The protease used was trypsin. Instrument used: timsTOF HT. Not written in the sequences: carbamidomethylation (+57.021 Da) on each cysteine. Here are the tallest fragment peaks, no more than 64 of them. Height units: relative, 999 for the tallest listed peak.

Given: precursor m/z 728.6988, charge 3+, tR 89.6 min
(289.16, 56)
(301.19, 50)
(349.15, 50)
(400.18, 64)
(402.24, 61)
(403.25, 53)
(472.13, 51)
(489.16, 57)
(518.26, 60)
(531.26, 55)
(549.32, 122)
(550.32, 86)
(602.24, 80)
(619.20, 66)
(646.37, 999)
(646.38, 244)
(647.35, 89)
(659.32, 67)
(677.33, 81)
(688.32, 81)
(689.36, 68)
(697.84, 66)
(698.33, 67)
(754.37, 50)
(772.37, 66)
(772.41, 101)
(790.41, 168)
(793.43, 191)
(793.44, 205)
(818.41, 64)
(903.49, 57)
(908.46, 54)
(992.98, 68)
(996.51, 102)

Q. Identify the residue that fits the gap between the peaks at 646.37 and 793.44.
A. Peak-to-peak difference 147.07; matches phenylalanine (F), residue mass 147.07.

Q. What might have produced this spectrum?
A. SIGAGYQILNGDSDFPFLNR
Certainty: 99%

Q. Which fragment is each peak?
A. 289.16 [y2]; 349.15 [GYQ internal]; 400.18 [LNGD internal]; 402.24 [y3]; 531.26 [b6-H2O]; 646.37 [y5]; 659.32 [b7-H2O]; 677.33 [b7]; 697.84 [y12 2+]; 754.37 [y13 2+]; 772.41 [b8-H2O]; 790.41 [b8]; 793.44 [y6]; 818.41 [y14 2+]; 903.49 [b9]; 908.46 [y7]

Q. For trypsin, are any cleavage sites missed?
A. No.

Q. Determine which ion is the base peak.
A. The peak at m/z 646.37 is the ion y5, which here means the last 5 residues (PFLNR), charge 1+.

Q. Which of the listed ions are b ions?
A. b7, b8 and b9.